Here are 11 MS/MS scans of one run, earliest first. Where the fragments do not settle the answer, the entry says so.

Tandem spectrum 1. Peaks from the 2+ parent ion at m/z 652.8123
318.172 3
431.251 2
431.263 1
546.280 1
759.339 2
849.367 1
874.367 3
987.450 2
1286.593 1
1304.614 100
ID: GRIEGMDDIGGGK
Confidence: 45%
Also possible: GRIEGMDDLGGGK (prob. 45%)
Mass alone cannot separate the I and L versions.
Explained peaks (top candidate): y4 318.172 | y5 +I 431.263 | y6 +D 546.280 | y9 +GMD 849.367 | b7 759.339 | b8 +D 874.367 | b9 +I 987.450 | prec 1304.614

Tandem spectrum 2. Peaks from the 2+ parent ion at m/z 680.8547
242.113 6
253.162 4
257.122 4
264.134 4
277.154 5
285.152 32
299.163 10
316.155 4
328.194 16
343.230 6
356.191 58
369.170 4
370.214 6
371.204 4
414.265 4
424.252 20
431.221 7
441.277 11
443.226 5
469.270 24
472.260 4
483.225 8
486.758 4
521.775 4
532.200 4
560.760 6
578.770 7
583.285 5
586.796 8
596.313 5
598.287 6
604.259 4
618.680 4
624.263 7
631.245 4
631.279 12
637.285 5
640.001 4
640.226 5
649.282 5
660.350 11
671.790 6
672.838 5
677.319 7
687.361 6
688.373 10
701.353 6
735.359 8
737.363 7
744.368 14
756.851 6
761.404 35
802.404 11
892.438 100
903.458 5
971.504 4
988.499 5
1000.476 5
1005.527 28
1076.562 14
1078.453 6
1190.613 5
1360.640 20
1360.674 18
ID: AVNAIMTTDTVPK
Confidence: 99%
Explained peaks: y3 +VPK 343.230 | y6 +TDT 660.350 | y7 +T 761.404 | y8 +M 892.438 | y9 +I 1005.527 | y10 +A 1076.562 | y11 +N 1190.613 | b3 +AVN 285.152 | b4 +A 356.191 | b5 +I 469.270 | b7 +MT 701.353 | b8 +T 802.404 | y7-NH3 744.368 | y9-NH3 988.499 | y11-H2O++ 586.796 | b6-NH3 583.285 | b10-H2O 1000.476 | a4 328.194 | a5 441.277

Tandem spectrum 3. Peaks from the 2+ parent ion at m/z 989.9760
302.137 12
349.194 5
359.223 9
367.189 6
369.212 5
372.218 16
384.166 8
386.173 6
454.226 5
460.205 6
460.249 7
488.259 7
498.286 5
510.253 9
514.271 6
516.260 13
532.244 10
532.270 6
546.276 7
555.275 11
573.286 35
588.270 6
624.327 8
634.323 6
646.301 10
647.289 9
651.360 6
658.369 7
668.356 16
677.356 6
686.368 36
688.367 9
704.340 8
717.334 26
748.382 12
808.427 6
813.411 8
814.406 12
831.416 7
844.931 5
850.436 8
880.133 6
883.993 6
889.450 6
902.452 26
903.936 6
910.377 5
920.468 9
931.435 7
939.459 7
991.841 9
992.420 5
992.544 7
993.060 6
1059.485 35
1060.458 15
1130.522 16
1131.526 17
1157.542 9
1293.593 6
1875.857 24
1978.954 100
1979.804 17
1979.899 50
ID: ATTIEGLYAAGDVAGGC[Carbamidomethyl]PQK
Confidence: 99%
Explained peaks: y3 +PQK 372.218 | y6 +GGC[Carbamidomethyl] 646.301 | y7 +A 717.334 | y9 +DV 931.435 | y11 +AG 1059.485 | y12 +A 1130.522 | y13 +Y 1293.593 | y13++ 647.289 | y18++ 903.936 | b5 516.260 | b6 +G 573.286 | b7 +L 686.368 | b9 +YA 920.468 | b4-H2O 369.212 | b6-H2O 555.275 | b7-H2O 668.356 | b8-H2O 831.416 | b9-H2O 902.452 | prec 1978.954 | y12 isotope 1131.526

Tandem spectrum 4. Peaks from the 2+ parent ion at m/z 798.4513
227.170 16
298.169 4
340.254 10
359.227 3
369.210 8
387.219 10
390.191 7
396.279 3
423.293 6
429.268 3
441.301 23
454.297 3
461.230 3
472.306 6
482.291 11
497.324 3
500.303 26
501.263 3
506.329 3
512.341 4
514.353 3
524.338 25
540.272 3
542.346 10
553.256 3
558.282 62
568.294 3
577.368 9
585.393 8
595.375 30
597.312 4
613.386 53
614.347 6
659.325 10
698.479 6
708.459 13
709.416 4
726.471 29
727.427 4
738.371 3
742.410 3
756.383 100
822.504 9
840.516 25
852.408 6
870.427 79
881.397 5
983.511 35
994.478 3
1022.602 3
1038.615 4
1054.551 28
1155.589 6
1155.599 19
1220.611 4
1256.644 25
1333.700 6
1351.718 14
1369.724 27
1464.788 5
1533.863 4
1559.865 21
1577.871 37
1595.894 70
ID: LILTTAINPTPAGEGK
Confidence: 99%
Explained peaks: y4 390.191 | y5 +A 461.230 | y6 +P 558.282 | y7 +T 659.325 | y8 +P 756.383 | y9 +N 870.427 | y10 +I 983.511 | y11 +A 1054.551 | y12 +T 1155.599 | y13 +T 1256.644 | y14 +L 1369.724 | b2 +LI 227.170 | b3 +L 340.254 | b4 +T 441.301 | b5 +T 542.346 | b6 +A 613.386 | b7 +I 726.471 | b8 +N 840.516 | b10 +PT 1038.615 | y6-H2O 540.272 | y8-H2O 738.371 | y9-H2O 852.408 | y14-H2O 1351.718 | y15-H2O 1464.788 | b4-H2O 423.293 | b5-H2O 524.338 | b6-H2O 595.375 | b7-H2O 708.459 | b8-H2O 822.504 | a5 514.353 | a6 585.393 | a7 698.479 | prec 1595.894 | LTTA internal 387.219 | ILTT internal 429.268 | PTPAGE internal 553.256

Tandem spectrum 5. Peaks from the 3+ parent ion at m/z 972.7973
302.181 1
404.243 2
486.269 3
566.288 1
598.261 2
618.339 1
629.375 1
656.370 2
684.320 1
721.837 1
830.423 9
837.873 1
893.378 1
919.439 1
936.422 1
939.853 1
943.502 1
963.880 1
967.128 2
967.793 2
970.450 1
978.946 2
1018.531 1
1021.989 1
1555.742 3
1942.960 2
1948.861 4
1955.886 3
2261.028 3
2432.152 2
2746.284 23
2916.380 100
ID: GLPAFGIYGHDVQEADDTSIPDDVKEK
Confidence: 90%
Explained peaks: y3 +KEK 404.243 | y5 +DV 618.339 | y7 +PD 830.423 | y8 +I 943.502 | y10++ +TS 566.288 | y20 2261.028 | y25 2746.284 | b5 486.269 | b7 +GI 656.370 | b15 1555.742 | b19-H2O 1955.886 | b19-NH3++ 978.946 | prec-NH3+++ 967.128 | prec 2916.380

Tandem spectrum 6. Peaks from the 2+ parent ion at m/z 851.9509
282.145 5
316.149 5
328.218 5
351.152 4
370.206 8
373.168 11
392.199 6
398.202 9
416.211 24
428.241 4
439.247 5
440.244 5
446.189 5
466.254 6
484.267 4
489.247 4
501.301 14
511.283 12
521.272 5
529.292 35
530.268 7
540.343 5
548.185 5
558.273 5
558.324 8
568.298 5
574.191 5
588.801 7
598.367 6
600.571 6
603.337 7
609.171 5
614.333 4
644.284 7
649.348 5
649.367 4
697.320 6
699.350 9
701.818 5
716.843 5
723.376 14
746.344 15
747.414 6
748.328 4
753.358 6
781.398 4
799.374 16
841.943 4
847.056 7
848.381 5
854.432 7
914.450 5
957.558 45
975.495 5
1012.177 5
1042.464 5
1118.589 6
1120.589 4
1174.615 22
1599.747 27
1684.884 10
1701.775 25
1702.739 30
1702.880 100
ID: GLSSALGC[Carbamidomethyl]PIVETSALK
Confidence: 90%
Explained peaks: y7 747.414 | y9 +PI 957.558 | y11 +GC[Carbamidomethyl] 1174.615 | y14++ +SAL 723.376 | b5 416.211 | b6 +L 529.292 | b8 +GC[Carbamidomethyl] 746.344 | y5-H2O 501.301 | b5-H2O 398.202 | b6-H2O 511.283 | b7-H2O 568.298 | prec 1702.880

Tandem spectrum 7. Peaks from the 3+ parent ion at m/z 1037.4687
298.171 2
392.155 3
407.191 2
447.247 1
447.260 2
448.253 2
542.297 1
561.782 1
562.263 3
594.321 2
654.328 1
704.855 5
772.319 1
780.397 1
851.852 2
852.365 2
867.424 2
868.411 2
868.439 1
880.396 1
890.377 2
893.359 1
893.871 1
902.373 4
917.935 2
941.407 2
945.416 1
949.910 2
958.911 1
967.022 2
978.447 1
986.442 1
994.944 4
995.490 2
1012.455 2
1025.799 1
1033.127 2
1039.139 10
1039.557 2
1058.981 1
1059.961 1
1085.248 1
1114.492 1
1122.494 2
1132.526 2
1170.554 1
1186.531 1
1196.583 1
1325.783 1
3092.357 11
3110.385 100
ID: TEGFDEAVEAHDNWTTLAQQSGEFTQAK
Confidence: 90%
Explained peaks: y4 447.260 | y5 +F 594.321 | y7 +GE 780.397 | y8 +S 867.424 | y9 +Q 995.490 | y10++ +Q 562.263 | y12++ +LA 654.328 | y13++ +T 704.855 | b15++ 851.852 | b16++ +T 902.373 | b17++ +L 958.911 | b20++ +AQQ 1122.494 | y9-NH3 978.447 | b16-H2O++ 893.359 | b16-NH3++ 893.871 | b17-H2O++ 949.910 | prec 3110.385

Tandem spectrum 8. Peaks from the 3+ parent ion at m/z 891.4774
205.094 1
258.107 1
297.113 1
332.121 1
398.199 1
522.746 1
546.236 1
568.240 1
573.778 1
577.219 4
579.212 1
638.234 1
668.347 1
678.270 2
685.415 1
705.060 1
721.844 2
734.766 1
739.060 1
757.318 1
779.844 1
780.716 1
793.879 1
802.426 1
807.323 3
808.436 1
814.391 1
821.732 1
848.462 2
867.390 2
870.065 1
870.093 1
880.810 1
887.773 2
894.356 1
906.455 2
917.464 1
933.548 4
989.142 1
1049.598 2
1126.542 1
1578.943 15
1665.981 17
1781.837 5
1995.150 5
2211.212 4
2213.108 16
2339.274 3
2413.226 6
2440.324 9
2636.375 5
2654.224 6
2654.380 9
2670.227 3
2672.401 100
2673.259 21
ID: MTTQDTESISPQSLINIKPVTAAVK
Confidence: 90%
Explained peaks: y7 685.415 | y15 1578.943 | y16 +S 1665.981 | y18++ +SI 933.548 | y19 +E 1995.150 | y21 +DT 2211.212 | y22 +Q 2339.274 | y23 +T 2440.324 | b5 577.219 | b6 +T 678.270 | b7 +E 807.323 | b8 +S 894.356 | prec 2672.401

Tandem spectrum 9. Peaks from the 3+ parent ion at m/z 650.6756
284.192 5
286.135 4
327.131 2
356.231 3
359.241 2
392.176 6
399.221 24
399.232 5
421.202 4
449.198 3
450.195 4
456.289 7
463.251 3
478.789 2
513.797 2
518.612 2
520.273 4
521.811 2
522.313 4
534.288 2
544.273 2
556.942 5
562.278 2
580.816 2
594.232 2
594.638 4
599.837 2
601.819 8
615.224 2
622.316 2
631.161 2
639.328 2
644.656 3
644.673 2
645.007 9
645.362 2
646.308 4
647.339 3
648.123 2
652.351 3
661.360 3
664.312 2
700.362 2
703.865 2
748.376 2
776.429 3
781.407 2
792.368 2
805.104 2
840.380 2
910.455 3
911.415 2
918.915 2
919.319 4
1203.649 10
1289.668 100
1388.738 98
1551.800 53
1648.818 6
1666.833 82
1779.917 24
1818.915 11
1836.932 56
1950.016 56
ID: IGLDYVSC[Carbamidomethyl]SPFRVPIAR
Confidence: 99%
Explained peaks: y3 +IAR 359.241 | y4 +P 456.289 | y6++ +RV 356.231 | y9++ +SPF 521.811 | y10++ +C[Carbamidomethyl] 601.819 | y11 +S 1289.668 | y12 +V 1388.738 | y13 +Y 1551.800 | y14 +D 1666.833 | y15 +L 1779.917 | y16 +G 1836.932 | b3 +IGL 284.192 | b4 +D 399.221 | b5 +Y 562.278 | b6 +V 661.360 | b7 +S 748.376 | y14-H2O 1648.818 | y16-H2O 1818.915 | y16-NH3++ 910.455 | b5-H2O 544.273 | a5 534.288 | prec-H2O+++ 644.673 | prec-NH3+++ 645.007 | prec 1950.016 | LDY internal 392.176 | GLDY internal 449.198

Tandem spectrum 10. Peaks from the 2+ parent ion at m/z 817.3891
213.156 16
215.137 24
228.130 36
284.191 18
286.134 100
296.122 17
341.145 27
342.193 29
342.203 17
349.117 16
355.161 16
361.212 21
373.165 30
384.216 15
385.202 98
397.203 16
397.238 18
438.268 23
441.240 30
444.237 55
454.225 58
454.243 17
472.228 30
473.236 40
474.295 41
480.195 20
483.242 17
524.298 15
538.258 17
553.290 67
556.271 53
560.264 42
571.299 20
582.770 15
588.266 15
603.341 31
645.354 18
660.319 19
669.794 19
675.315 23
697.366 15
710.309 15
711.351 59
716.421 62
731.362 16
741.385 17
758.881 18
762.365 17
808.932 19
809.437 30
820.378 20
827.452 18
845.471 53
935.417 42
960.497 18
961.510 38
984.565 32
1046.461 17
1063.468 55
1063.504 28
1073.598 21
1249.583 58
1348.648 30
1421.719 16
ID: DGLVSVQDTYDFFK
Confidence: 99%
Explained peaks: y3 +FFK 441.240 | y4 +D 556.271 | y6 +TY 820.378 | y7 +D 935.417 | y8 +Q 1063.468 | y10 +SV 1249.583 | y11 +V 1348.648 | y12++ +L 731.362 | b3 +DGL 286.134 | b4 +V 385.202 | b5 +S 472.228 | b6 +V 571.299 | y4-H2O 538.258 | y8-NH3 1046.461 | b5-H2O 454.225 | b6-H2O 553.290
Another precursor seems to contribute: VLEMSIDELELSVR [z=2] - b4 473.236 | y5 603.341 | y6 716.421 | y7 845.471 | y8 960.497

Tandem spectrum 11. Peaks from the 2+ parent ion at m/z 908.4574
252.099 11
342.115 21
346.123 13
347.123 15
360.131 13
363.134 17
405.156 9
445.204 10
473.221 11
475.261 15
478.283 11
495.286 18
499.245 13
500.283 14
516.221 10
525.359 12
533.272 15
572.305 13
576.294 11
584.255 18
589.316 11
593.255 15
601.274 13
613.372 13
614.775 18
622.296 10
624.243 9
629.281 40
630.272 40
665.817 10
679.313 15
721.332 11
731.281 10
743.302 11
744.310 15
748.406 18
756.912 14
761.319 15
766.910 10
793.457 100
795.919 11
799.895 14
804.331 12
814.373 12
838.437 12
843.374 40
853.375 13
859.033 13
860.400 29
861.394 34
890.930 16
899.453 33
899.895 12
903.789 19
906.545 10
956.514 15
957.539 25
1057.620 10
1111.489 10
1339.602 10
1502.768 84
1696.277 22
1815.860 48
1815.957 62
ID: SSEETLNVYPFAFALK
Confidence: 90%
Explained peaks: y7 793.457 | y8 +Y 956.514 | y13++ 756.912 | b7 761.319 | b8 +V 860.400 | y13-NH3++ 748.406 | b6-H2O 629.281 | b7-NH3 744.310 | b8-NH3 843.374 | prec-H2O++ 899.453 | SEE internal 346.123 | EETL internal 473.221

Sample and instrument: Enzymatic digestion was performed using trypsin.